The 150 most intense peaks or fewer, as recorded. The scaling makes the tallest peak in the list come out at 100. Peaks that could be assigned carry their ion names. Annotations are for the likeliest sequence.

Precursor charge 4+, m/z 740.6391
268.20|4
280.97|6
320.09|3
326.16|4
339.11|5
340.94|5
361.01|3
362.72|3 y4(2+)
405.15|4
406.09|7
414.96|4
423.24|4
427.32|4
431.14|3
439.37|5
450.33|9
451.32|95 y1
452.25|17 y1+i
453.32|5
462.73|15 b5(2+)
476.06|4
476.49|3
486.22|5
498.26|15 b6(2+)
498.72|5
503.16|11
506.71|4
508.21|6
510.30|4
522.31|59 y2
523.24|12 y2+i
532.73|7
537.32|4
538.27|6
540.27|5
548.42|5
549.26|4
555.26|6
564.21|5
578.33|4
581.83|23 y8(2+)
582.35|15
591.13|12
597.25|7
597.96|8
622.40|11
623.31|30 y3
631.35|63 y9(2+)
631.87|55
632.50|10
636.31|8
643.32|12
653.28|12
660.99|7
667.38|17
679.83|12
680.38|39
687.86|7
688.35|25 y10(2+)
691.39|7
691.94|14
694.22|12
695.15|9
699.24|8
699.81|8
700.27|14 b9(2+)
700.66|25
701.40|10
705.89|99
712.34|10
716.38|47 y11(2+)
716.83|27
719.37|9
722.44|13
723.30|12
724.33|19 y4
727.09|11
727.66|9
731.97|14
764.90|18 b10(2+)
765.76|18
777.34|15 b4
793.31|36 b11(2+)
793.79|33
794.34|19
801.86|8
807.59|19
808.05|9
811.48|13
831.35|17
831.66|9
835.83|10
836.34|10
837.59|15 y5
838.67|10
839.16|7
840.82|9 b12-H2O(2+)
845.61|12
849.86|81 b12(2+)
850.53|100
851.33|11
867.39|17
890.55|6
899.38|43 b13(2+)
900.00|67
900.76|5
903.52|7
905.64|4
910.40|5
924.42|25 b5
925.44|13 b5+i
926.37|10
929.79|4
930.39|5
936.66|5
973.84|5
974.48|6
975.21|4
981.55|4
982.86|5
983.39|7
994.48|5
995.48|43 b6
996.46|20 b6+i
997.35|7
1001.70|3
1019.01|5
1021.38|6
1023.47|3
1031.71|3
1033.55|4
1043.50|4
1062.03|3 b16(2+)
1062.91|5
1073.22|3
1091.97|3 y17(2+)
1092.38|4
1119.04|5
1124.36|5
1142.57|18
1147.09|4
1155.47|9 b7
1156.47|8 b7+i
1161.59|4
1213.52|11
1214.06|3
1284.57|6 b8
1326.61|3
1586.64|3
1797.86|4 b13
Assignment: (tmtpro)-TGQWFAC(cam)EDEGIVPDLITTAK(tmtpro)
Conf.: 99%
Also possible: none
Mods: a TMTpro tag on the N-terminus, carbamidomethylation on C7 and a TMTpro tag on K21
Explained intensity: 38%
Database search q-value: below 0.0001
Precursor neutral mass: 2958.527 Da
Order not fixed by the main ion series: T1-W4, P14-L16

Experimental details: Sample species: Streptomyces formicae. Sample conditions: material: whole-cell biomass; medium: SFM agar; time: 5 days growth. The digesting enzyme was trypsin. The measurements used Orbitrap Eclipse as the mass spectrometer and CID for fragmentation. Fragments were measured at unit resolution, so match them within 0.5 m/z.